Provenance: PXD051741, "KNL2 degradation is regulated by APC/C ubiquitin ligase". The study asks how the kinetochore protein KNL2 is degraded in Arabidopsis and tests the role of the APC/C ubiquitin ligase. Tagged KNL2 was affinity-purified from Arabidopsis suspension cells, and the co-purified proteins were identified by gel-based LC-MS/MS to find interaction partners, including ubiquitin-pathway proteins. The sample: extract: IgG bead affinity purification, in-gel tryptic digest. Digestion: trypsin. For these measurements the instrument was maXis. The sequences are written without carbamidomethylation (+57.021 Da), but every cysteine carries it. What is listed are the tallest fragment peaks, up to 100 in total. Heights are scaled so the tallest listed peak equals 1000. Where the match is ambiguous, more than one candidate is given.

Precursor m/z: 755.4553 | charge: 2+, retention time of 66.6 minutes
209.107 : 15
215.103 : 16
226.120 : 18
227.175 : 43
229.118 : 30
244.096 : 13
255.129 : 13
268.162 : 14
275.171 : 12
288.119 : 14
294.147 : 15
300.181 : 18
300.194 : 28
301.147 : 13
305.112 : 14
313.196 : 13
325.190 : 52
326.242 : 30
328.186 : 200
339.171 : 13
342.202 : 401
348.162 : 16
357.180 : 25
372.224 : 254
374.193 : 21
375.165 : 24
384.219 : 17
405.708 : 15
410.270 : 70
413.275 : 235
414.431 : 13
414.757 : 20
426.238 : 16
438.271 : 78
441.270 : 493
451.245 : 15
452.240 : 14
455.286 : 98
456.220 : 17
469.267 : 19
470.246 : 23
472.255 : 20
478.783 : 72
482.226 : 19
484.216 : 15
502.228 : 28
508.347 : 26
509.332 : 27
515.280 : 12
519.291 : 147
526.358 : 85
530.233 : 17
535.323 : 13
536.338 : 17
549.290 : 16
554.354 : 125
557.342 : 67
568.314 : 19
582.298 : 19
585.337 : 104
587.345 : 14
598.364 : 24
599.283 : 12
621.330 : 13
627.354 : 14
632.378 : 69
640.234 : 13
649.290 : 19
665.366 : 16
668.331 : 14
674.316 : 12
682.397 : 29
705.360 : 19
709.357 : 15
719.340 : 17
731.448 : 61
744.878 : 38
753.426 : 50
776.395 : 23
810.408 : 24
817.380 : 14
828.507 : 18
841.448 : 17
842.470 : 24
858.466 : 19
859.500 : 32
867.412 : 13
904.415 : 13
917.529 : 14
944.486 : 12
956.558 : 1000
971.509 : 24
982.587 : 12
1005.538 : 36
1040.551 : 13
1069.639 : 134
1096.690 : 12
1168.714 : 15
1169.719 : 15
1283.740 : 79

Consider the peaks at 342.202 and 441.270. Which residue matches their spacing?
The spacing of 99.068 matches valine (V), whose residue mass is 99.068.

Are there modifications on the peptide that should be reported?
Modifications to report: none.

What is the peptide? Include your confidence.
LLDVIPQVIFPAGK (0.99)

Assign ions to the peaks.
956.558 is y9, 441.270 is b4, 342.202 is b3, 372.224 is y4, 413.275 is a4, 328.186 is int(LDV), 519.291 is y5, 1069.639 is y10, 554.354 is b5, 585.337 is int(PQVIF), 526.358 is a5, 1283.740 is y12, 438.271 is int(VIPQ), 478.783 is y9²⁺, 632.378 is y6, 731.448 is y7, 325.190 is int(PQV), 227.175 is b2, 859.500 is y8, 229.118 is int(LD), 682.397 is int(PQVIFP), 842.470 is y8-NH3, 226.120 is int(PQ), 536.338 is b5-H2O, 215.103 is int(DV), 1169.719 is y11 isotope, 1168.714 is y11, 535.323 is y10²⁺, 275.171 is y3

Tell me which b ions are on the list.
b2, b3, b4 and b5.